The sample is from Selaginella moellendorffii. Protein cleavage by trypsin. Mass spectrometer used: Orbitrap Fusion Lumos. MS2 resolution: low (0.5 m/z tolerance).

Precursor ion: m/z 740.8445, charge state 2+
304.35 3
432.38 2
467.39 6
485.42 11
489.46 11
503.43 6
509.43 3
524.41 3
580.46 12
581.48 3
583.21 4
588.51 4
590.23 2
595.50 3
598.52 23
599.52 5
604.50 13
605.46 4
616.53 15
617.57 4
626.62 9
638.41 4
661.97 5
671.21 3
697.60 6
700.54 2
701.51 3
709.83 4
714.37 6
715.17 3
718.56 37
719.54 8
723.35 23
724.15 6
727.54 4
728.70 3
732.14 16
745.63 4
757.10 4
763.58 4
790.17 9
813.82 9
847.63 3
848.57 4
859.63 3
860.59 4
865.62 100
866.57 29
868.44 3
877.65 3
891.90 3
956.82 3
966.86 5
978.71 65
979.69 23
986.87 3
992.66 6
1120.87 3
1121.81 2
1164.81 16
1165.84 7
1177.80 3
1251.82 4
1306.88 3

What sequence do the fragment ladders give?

The precursor at m/z 740.8445 with charge 2+ has a neutral mass of 1479.674 Da.

y series (read from the C-terminus; start 19.018, water plus a proton):
y2 304.35: +285.33 = a gap (could be E + R, or V + W, in either order)
y3 432.38: +128.03 = K/Q
y4 489.46: +57.08 = G
y5 604.50: +115.04 = D
y6 718.56: +114.06 = N
y7 865.62: +147.06 = F
y8 978.71: +113.09 = L/I
y9 1164.81: +186.10 = W
y10 1251.82: +87.01 = S
The gap from the last y ion to the whole peptide (MH+) is 228.86, which corresponds to a gap (could be D + N, or K/Q + T, in either order)

b ladder (N-terminus first), start = proton (1.007):
b? 503.43: +502.42 = an open gap
b? 616.53: +113.10 = L/I
b? 763.58: +147.05 = F
b? 877.65: +114.07 = N
b? 992.66: +115.01 = D
b? 1177.80: +185.14 = a gap (could be A + N, or G + K/Q, in either order)
b? 1306.88: +129.08 = E
Delta (MH+ - H2O - last b): 155.79 = R

Combined: <gap 228.86>SWLFNDG(K/Q)ER. These steps give only the mass of each gap. Read L as L or I.

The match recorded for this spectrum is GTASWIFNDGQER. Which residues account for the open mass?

Gap 228.86 -> GTA (229.106)
Its calculated mass is 1479.674 Da, and the precursor gives 1479.674.

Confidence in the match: high
Peak annotations: 304.35 is y2, 432.38 is y3, 485.42 is b5-H2O, 489.46 is y4, 503.43 is b5, 588.51 is a6, 598.52 is b6-H2O, 599.52 is b6-H2O iso1, 604.50 is y5, 605.46 is y5 iso1, 616.53 is b6, 617.57 is b6 iso1, 626.62 is y10^2, 661.97 is y11^2, 700.54 is y6-H2O, 701.51 is y6-NH3, 718.56 is y6, 719.54 is y6 iso1, 732.14 is parent-H2O^2, 745.63 is b7-H2O, 763.58 is b7, 847.63 is y7-H2O, 848.57 is y7-NH3, 859.63 is b8-H2O, 860.59 is b8-NH3, 865.62 is y7, 866.57 is y7 iso1, 877.65 is b8, 978.71 is y8, 979.69 is y8 iso1, 992.66 is b9, 1164.81 is y9, 1165.84 is y9 iso1, 1177.80 is b11, 1251.82 is y10, 1306.88 is b12